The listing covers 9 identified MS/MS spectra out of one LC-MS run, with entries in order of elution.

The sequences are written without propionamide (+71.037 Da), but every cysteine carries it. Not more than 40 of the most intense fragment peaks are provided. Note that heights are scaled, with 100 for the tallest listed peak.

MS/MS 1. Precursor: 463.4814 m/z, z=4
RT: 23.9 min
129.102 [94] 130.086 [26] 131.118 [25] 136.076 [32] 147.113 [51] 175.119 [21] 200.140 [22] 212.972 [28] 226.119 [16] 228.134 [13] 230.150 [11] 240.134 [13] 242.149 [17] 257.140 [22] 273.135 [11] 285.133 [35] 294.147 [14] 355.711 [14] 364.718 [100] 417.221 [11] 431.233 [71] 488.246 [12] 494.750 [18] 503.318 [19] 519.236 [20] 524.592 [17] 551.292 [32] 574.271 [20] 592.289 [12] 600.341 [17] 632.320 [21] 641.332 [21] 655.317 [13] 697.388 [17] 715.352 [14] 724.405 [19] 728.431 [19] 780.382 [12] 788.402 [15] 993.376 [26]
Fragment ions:
  147.113 y1 +K
  503.318 y4 +VKE
  728.431 y6 +PQ
  364.718 y6++
  655.317 y11++
  242.149 b2 +LQ
  129.102 y1-H2O
  130.086 y1-NH3
  355.711 y6-H2O++
Ranked matches: {"LQNWAHEEDPQVKEK": 0.90}
Modifications: none
Residues the ladder does not order: L1-Q2, N3-W4, A5-D9, P10-Q11, V12-E14
Likely also present: HFYALM(+15.99)K (2+), giving b2 285.133, y2 294.147, b4 519.236, b5 632.320, y5 641.332, y6 788.402

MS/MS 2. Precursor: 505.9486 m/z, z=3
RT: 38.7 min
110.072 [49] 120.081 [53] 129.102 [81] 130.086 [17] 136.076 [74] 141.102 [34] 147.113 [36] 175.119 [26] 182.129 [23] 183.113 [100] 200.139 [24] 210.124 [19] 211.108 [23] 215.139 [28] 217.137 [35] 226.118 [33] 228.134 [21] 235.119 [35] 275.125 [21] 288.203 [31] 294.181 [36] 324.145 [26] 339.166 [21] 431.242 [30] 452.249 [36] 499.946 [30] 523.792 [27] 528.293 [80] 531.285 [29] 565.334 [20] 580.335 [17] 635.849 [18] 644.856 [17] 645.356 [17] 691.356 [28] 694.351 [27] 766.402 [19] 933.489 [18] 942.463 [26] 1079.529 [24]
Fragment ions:
  147.113 y1 +K
  294.181 y2 +F
  431.242 y3 +H
  528.293 y4 +P
  691.356 y5 +Y
  933.489 y7 +NK
  523.792 y8++ +L
  580.335 y9++ +I
  644.856 y10++ +E
  228.134 b2 +QV
  129.102 y1-H2O
  130.086 y1-NH3
  635.849 y10-H2O++
  210.124 b2-H2O
  211.108 b2-NH3
  339.166 b3-H2O
  452.249 b4-H2O
  565.334 b5-H2O
  200.139 a2
  499.946 parent-H2O+++
  235.119 internal PH
  110.072 imm H
  120.081 imm F
  136.076 imm Y
  645.356 y10++ iso1
Ranked matches: {"QVEILNKYPHFK": 0.99}
Modifications: none
Residues the ladder does not order: Q1-V2, N6-K7

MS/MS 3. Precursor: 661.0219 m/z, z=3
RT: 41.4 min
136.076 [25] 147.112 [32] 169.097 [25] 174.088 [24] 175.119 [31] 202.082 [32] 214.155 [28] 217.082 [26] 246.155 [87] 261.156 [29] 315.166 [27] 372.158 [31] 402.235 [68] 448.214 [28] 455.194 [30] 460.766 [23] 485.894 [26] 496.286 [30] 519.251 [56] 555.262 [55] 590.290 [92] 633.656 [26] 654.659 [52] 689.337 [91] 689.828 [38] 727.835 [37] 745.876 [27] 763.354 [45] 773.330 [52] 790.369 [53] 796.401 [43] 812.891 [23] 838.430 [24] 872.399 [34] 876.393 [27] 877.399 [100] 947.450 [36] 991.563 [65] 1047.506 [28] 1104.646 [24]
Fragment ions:
  175.119 y1 +R
  246.155 y2 +A
  448.214 y4 +SD
  519.251 y5 +A
  590.290 y6 +A
  790.369 y8 +EA
  877.399 y9 +S
  1047.506 y11 +GL
  169.097 b2 +AP
  991.563 b11
  496.286 b11++
  1104.646 b12 +L
  217.082 internal SE
Ranked matches: {"APAIRPGGTLGLSEAAASDAR": 0.99}
Modifications: none
Residues the ladder does not order: A1-P2, A3-L10, E14-A15, S18-D19

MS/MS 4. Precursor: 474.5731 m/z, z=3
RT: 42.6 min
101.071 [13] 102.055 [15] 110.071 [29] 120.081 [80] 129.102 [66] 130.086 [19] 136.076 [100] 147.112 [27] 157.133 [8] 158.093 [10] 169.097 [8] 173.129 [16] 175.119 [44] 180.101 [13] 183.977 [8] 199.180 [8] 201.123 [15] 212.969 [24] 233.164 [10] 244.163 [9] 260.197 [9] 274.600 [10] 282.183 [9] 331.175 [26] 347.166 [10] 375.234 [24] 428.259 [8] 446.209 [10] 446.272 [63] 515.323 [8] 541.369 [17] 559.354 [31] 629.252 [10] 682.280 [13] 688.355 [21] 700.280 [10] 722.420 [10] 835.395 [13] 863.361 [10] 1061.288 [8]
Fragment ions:
  175.119 y1 +R
  375.234 y3 +SL
  446.272 y4 +A
  559.354 y5 +L
  722.420 y6 +Y
  629.252 b5
  863.361 b7 +AY
  158.093 y1-NH3
  428.259 y4-H2O
  682.280 b6-H2O
  101.071 a1
  173.129 internal SL-CO
  201.123 internal SL
  102.055 imm E
  136.076 imm Y
Ranked matches: {"QQQDEAYLASLR": 0.99}
Modifications: none
Residues the ladder does not order: Q1-E5, S10-L11

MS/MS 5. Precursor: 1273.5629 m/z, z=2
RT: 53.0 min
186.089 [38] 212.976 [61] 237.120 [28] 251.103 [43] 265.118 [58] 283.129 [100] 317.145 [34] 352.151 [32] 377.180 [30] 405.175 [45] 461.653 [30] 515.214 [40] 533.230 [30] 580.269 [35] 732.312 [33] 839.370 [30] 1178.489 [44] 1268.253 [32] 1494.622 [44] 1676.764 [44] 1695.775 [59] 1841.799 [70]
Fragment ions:
  283.129 y2 +TY
  533.230 y4 +SY
  186.089 b2 +GQ
  732.312 b6
  1178.489 b12
  1494.622 b15 +STQ
  1841.799 b18 +SLF
  265.118 y2-H2O
  515.214 y4-H2O
  839.370 b17-NH3++
  251.103 internal SY
  317.145 internal STQ
  352.151 internal SYT
Ranked matches: {"GQYVHM(+15.99)GSSGSASTQSLFTASYTY": 0.90}
Modifications: oxidation on M6
Residues the ladder does not order: G1-Q2, Y3-M6, G7-A12, S13-Q15, S16-F18, T19-A20, S21-Y22, T23-Y24

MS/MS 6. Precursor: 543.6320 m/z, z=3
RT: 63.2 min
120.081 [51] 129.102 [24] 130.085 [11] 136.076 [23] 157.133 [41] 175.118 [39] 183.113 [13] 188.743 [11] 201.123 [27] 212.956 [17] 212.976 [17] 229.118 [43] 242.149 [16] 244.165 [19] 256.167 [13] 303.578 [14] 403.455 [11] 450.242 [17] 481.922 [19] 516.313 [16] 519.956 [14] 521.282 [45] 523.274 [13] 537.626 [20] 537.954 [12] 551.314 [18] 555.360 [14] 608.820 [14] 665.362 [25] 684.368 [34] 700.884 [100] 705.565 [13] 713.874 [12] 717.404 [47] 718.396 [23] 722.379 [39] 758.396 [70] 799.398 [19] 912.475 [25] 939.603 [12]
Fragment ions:
  175.118 y1 +R
  450.242 y3 +FQ
  521.282 y4 +A
  717.404 y6 +PV
  551.314 y9++ +RLD
  608.820 y10++ +D
  665.362 y11++ +L
  700.884 y12++ +A
  758.396 y13++ +D
  229.118 b2 +LD
  684.368 b6
  912.475 b8 +LD
  201.123 a2
  537.626 parent-H2O+++
  537.954 parent-NH3+++
  120.081 imm F
Ranked matches: {"LDALDRLDPVAFQR": 0.99}
Modifications: none
Residues the ladder does not order: L7-D8, P9-V10, F12-Q13

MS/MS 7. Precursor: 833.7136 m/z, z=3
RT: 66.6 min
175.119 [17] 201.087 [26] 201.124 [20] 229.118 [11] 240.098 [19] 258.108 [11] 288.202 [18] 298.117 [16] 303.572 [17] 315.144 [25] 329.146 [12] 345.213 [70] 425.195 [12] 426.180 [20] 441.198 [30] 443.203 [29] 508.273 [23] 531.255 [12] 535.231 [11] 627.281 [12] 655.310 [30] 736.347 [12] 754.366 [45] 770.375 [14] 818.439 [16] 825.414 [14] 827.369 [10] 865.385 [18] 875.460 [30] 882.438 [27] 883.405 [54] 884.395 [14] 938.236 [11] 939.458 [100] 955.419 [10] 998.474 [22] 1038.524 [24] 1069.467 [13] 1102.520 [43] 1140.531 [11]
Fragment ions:
  345.213 y3 +PTK
  508.273 y4 +Y
  655.310 y5 +M(+15.99)
  825.414 y7 +AV
  882.438 y8 +G
  939.458 y9 +G
  1102.520 y10 +Y
  315.144 b2 +QW
  443.203 b3 +Q
  1069.467 b8
  818.439 y8-CH4SO
  875.460 y9-CH4SO
  1038.524 y10-CH4SO
  298.117 b2-NH3
  425.195 b3-H2O
  426.180 b3-NH3
  865.385 b7-H2O
  201.087 internal AE
  201.124 internal VE-CO
  229.118 internal VE
  240.098 internal EQ-H2O
  258.108 internal EQ
  329.146 internal AEQ
  441.198 internal PDVE
Ranked matches: {"QWQPDVEWAEQYGGAVM(+15.99)YPTK": 0.99}
Modifications: oxidation on M17
Residues the ladder does not order: Q1-W2, P4-W8, A9-Q11, A15-V16, P19-K21

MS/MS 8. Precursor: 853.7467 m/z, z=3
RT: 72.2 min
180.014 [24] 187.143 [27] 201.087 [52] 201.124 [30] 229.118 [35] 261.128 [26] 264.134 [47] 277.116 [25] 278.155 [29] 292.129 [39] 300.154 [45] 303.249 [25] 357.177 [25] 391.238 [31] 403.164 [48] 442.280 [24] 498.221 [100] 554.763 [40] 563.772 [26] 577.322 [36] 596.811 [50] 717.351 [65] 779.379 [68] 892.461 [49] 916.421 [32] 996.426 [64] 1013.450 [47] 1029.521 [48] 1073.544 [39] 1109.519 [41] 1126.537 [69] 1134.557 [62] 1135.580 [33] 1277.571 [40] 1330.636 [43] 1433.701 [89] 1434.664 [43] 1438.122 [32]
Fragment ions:
  278.155 y2 +MK
  391.238 y3 +L
  577.322 y4 +W
  779.379 y6 +SD
  892.461 y7 +L
  1134.557 y9 +NQ
  1433.701 y12 +PAM
  717.351 y12++
  292.129 b2 +QY
  1013.450 b9
  1126.537 b10 +I
  563.772 b10++
  261.128 y2-NH3
  403.164 b3-NH3
  996.426 b9-NH3
  498.221 b9-H2O++
  1109.519 b10-NH3
  554.763 b10-H2O++
  264.134 a2
  201.124 internal LS
  229.118 internal DI
  357.177 internal QDI
Ranked matches: {"QYQAAAHQDIPAMNQLSDWLMK": 0.90}
Modifications: none
Residues the ladder does not order: Q1-Y2, Q3-D9, P11-M13, N14-Q15, S17-D18, M21-K22

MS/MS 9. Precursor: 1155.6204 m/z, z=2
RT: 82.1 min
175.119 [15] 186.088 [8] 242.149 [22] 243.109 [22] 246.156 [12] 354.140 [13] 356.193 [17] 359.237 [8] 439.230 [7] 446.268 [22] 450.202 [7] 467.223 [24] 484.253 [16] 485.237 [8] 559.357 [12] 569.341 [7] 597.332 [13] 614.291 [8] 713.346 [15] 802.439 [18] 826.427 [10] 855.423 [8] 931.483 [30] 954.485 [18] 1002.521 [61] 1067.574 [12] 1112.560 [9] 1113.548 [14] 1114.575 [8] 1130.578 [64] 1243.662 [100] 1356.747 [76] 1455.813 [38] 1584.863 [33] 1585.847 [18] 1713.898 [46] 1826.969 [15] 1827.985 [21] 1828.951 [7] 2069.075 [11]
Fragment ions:
  175.119 y1 +R
  246.156 y2 +A
  359.237 y3 +L
  446.268 y4 +S
  559.357 y5 +L
  802.439 y7 +NE
  931.483 y8 +E
  1002.521 y9 +A
  1130.578 y10 +Q
  1243.662 y11 +L
  1356.747 y12 +I
  1455.813 y13 +V
  1584.863 y14 +E
  1713.898 y15 +E
  1826.969 y16 +I
  2069.075 y19 +GGQ
  242.149 b2 +LQ
  356.193 b4 +GG
  484.253 b5 +Q
  597.332 b6 +I
  855.423 b8 +EE
  954.485 b9 +V
  1067.574 b10 +I
  1112.560 y10-H2O
  1113.548 y10-NH3
  467.223 b5-NH3
  569.341 a6
  186.088 internal QG
  243.109 internal QGG
  1827.985 y16 iso1
Ranked matches: {"LQGGQIEEVILQAENELSLAR": 0.99}
Modifications: none
Residues the ladder does not order: L1-Q2, N15-E16

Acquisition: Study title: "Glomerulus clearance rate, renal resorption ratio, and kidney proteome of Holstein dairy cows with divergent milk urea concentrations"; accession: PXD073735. Sample species: Bos taurus. Recorded for this sample: strain: German Holstein; material: kidney cortex and medulla; medium: total mixed ration, 15% crude protein. Digestion: trypsin. What were the spectra measured on? Q Exactive HF.